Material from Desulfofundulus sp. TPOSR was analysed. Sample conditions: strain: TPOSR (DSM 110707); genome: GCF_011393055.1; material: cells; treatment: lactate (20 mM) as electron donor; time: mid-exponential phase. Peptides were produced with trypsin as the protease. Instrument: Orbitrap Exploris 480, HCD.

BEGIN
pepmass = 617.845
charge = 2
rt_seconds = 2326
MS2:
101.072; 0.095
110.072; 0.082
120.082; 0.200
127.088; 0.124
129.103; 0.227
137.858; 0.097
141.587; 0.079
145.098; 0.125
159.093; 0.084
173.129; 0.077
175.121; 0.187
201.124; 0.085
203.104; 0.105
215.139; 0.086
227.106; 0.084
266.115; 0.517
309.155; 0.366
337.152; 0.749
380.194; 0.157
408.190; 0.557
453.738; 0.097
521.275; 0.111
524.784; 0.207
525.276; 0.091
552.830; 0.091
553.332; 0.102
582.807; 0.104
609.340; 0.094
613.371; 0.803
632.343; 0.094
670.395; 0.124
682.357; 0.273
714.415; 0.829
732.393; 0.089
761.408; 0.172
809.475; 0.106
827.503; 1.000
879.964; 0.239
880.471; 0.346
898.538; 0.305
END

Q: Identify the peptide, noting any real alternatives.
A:
- (-17.03)-QGPAALTPDLLR | 99%

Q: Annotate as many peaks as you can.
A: 101.072 immonium Q | 175.121 y1 | 215.139 int(LT) | 266.115 b3 | 309.155 a4 | 337.152 b4 | 380.194 a5 | 408.190 b5 | 521.275 b6 | 613.371 y5 | 714.415 y6 | 827.503 y7 | 898.538 y8

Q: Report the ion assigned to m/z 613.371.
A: Assignment for m/z 613.371: y5, i.e. the last 5 residues (PDLLR), charge 1+.

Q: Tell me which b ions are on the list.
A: b3, b4, b5 and b6.

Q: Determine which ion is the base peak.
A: mz=827.503; ion=y7; description=the last 7 residues (LTPDLLR), charge 1+

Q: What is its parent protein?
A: Carbamoyl phosphate synthase large chain (carB, A0A1M6BTE4, Desulfofundulus thermosubterraneus), residues 473 to 484.